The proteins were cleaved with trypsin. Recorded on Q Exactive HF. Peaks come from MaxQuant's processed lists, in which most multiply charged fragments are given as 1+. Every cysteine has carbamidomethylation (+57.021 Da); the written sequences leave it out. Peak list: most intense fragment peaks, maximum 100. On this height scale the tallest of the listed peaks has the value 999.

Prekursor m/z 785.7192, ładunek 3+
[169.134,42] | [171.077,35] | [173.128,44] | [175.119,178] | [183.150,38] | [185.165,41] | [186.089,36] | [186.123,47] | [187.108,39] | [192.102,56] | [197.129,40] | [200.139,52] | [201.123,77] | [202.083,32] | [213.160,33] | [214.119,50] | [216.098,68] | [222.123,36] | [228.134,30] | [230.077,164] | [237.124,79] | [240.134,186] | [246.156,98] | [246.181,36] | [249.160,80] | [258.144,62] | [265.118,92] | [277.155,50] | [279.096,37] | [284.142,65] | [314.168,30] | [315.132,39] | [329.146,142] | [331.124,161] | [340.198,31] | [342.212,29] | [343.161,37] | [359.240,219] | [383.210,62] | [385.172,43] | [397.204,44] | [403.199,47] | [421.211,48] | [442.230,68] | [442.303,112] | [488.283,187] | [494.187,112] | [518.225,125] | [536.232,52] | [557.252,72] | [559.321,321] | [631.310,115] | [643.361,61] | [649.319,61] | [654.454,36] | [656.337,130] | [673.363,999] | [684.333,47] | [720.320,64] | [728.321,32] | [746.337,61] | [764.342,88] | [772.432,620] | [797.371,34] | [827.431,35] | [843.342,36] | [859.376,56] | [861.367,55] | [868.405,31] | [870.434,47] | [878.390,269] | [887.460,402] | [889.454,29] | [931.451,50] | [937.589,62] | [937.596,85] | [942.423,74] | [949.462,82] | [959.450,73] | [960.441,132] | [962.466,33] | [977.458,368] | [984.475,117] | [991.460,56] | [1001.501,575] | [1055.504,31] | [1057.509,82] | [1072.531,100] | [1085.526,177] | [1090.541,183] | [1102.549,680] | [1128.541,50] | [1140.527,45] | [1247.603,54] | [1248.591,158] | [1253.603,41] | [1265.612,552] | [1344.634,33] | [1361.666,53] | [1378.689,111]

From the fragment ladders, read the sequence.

The precursor is at m/z 785.7192, its charge is 3+, and its neutral mass is 2354.136 Da.

y series read C-terminus first; origin at water plus a proton (19.018):
y1 175.119: +156.101 = R
y2 246.156: +71.037 = A
y3 359.240: +113.084 = L/I
y4 488.283: +129.043 = E
y5 559.321: +71.038 = A
y6 673.363: +114.042 = N
y7 772.432: +99.069 = V
y8 887.460: +115.028 = D
y9 1001.501: +114.041 = N
y10 1102.549: +101.048 = T
y11 1265.612: +163.063 = Y
y12 1378.689: +113.077 = L/I
Step from the last y ion to MH+: 976.45 = residues left unassigned

b ions in order from the N-terminus, measured from a proton (1.007):
b2 258.144: +257.137 = a gap that could be E + K, or R + T
b3 421.211: +163.067 = Y
b4 536.232: +115.021 = D
b5 649.319: +113.087 = L/I
b6 764.342: +115.023 = D
b7 878.390: +114.048 = N
b8 977.458: +99.068 = V
b9 1090.541: +113.083 = L/I
b10 1253.603: +163.062 = Y

Together the steps give {257.137}YDLDNVLYTNDVNAELAR, with each open stretch written as its mass. Mass does not tell L from I, so L stands for either.

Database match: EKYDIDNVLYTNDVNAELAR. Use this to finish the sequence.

- EK: calculated 257.138, observed 257.137
The peptide's calculated mass is 2354.139 Da.

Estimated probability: 99%
Peaks accounted for:
- 673.363: y6
- 1102.549: y10
- 772.432: y7
- 1001.501: y9
- 1265.612: y11
- 887.460: y8
- 977.458: b8
- 559.321: y5
- 878.390: b7
- 359.240: y3
- 488.283: y4
- 240.134: b2-H2O
- 1090.541: b9
- 175.119: y1
- 1085.526: y10-NH3
- 230.077: internal DN
- 331.124: internal TND
- 1248.591: y11-NH3
- 329.146: internal DNV
- 656.337: y6-NH3
- 518.225: b4-H2O
- 984.475: y9-NH3
- 631.310: b5-H2O
- 494.187: internal YTND
- 1378.689: y12
- 1072.531: b9-H2O
- 246.156: y2
- 265.118: internal YT
- 764.342: b6
- 949.462: a8
- 249.160: internal LY-CO
- 237.124: internal YT-CO
- 959.450: b8-H2O
- 216.098: internal TN
- 442.230: internal IDNV
- 258.144: b2
- 746.337: b6-H2O
- 649.319: b5
- 861.367: b7-NH3
- 1247.603: y11-H2O
- 1361.666: y12-NH3
- 536.232: b4
- 277.155: internal LY
- 214.119: internal NV
- 421.211: b3
- 186.123: internal NV-CO
- 870.434: y8-NH3
- 403.199: b3-H2O
- 1253.603: b10
- 185.165: internal VL-CO
- 315.132: internal NAE
- 279.096: internal YD
- 343.161: internal IDN
- 186.089: internal NA
- 213.160: internal VL
- 202.083: internal DN-CO
- 1055.504: b18++
- 342.212: y3-NH3